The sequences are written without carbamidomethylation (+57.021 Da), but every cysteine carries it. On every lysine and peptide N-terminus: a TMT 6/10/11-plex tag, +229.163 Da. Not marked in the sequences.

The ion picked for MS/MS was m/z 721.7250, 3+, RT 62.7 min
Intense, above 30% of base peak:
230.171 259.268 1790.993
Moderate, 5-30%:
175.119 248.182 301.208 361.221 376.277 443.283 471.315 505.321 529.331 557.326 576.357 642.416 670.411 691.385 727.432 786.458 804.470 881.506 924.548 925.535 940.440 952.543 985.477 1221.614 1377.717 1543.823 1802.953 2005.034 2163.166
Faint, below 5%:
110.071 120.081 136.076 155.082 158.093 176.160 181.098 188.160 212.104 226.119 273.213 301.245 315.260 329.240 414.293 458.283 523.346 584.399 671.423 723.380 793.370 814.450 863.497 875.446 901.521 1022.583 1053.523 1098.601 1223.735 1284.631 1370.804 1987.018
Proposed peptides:
1) AIGLSDRPALFTSEDVSR - 99%
Calculated monoisotopic mass: 2162.1534 Da
Precursor mass error: -0.1 ppm
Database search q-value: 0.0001
Protein: AB hydrolase superfamily protein YfhM (yfhM, O31581)
Measured neutral mass: 2162.153 Da
Stretches of unproven order: S5-D6, P8-A9, T12-D15, V16-S17
Peak labels: y1 (175.119), y3 (361.221), y7 (793.370), y8 (940.440), y9 (1053.523), y11 (1221.614), y12 (1377.717), y16^2 (875.446), b1 (301.208), b2 (414.293), b3 (471.315), b4 (584.399), b6 (786.458), b10 (1223.735), b11 (1370.804), b15 (1802.953), y1-NH3 (158.093), b7-H2O (924.548), b7-NH3 (925.535), b8-NH3 (1022.583), a1 (273.213), precursor (2163.166), imm(F) (120.081), tag ion (230.171)

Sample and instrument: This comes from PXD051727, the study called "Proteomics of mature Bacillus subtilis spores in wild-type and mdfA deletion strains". Organism: Bacillus subtilis PY79. Proteins were digested with trypsin. Recorded on Orbitrap Fusion.